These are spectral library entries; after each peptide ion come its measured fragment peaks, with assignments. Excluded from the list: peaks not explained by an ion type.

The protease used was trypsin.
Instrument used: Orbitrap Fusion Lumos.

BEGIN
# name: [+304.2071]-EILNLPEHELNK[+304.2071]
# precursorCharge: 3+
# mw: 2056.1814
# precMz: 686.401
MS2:
110.071 <34.0> [imm H]
227.102 <5.4> [int PE]
267.108 <15.5> [int EH]
305.214 <14.0> [tag ion]
364.161 <11.0> [int PEH]
434.257 <28.4> [b1]
451.320 <36.1> [y1]
472.777 <35.8> [y5^2]
493.203 <10.2> [int PEHE]
547.340 <39.9> [b2]
565.362 <51.0> [y2]
585.825 <26.5> [y7^2]
625.856 <26.6> [b8^2]
660.424 <37.8> [b3]
678.446 <60.4> [y3]
690.377 <36.6> [b9^2]
720.328 <5.4> [int PEHELN]
746.476 <7.9> [a4]
746.919 <9.9> [b10^2]
774.467 <100.0> [b4]
789.485 <6.4> [y4-18]
807.488 <41.9> [y4]
859.556 <12.2> [a5]
887.550 <76.6> [b5]
944.548 <16.1> [y5]
1073.589 <8.0> [y6]
1113.646 <34.2> [b7]
1170.641 <36.8> [y7]
END
Estimated probability: 0.99

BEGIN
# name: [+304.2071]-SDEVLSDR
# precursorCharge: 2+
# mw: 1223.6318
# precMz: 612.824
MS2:
158.092 <12.9> [y1-17]
175.119 <95.8> [y1]
203.066 <4.8> [int SD]
245.077 <4.0> [int DE]
273.119 <14.0> [y2-17]
290.146 <7.2> [y2]
305.215 <4.5> [tag ion]
344.145 <5.6> [int DEV]
360.151 <19.6> [y3-17]
377.177 <11.4> [y3]
392.247 <8.9> [b1]
473.234 <8.1> [y4-17]
490.262 <12.1> [y4]
507.274 <32.8> [b2]
589.329 <40.2> [y5]
603.818 <20.2> [p-18^2]
608.320 <6.6> [a3]
636.316 <64.5> [b3]
700.359 <9.9> [y6-18]
707.390 <13.2> [a4]
718.372 <100.0> [y6]
735.384 <65.7> [b4]
816.370 <3.8> [y7-17]
820.469 <3.7> [a5]
833.397 <12.3> [y7]
848.468 <24.1> [b5]
935.498 <5.7> [b6]
1050.519 <37.9> [b7]
END
Estimated probability: 0.99

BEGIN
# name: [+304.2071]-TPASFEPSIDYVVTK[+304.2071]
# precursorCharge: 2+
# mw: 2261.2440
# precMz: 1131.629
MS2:
305.215 <11.4> [tag ion]
378.268 <17.8> [a1]
406.261 <100.0> [b1]
413.202 <13.3> [int PSID]
451.320 <24.8> [y1]
532.240 <16.4> [int PASFE]
552.365 <42.3> [y2]
574.350 <20.9> [b3]
651.435 <42.4> [y3]
661.384 <20.1> [b4]
750.504 <8.8> [y4]
808.450 <15.7> [b5]
913.565 <12.1> [y5]
937.492 <46.3> [b6]
1028.587 <9.5> [y6]
1325.759 <23.4> [y9]
1349.694 <12.7> [b10]
END
Estimated probability: 0.99

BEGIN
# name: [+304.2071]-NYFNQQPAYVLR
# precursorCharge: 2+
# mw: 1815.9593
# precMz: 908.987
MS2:
175.119 <51.7> [y1]
305.215 <24.3> [tag ion]
332.161 <16.4> [int PAY]
387.270 <22.6> [y3]
391.262 <17.3> [a1]
419.257 <60.2> [b1]
553.236 <12.6> [int YFNQ]
554.325 <26.3> [a2]
582.321 <45.3> [b2]
701.396 <45.2> [a3]
718.425 <100.0> [y6]
729.386 <57.7> [b3]
843.431 <25.0> [b4]
846.476 <30.5> [y7]
899.975 <22.5> [p-18^2]
900.474 <98.1> [p-17^2]
971.486 <48.6> [b5]
974.543 <27.7> [y8]
1071.555 <15.0> [y9-17]
1082.532 <15.1> [b6-17]
1088.581 <22.7> [y9]
1099.544 <66.0> [b6]
1235.648 <82.1> [y10]
1398.721 <63.3> [y11]
1512.755 <40.4> [b10-17]
END
Estimated probability: 0.99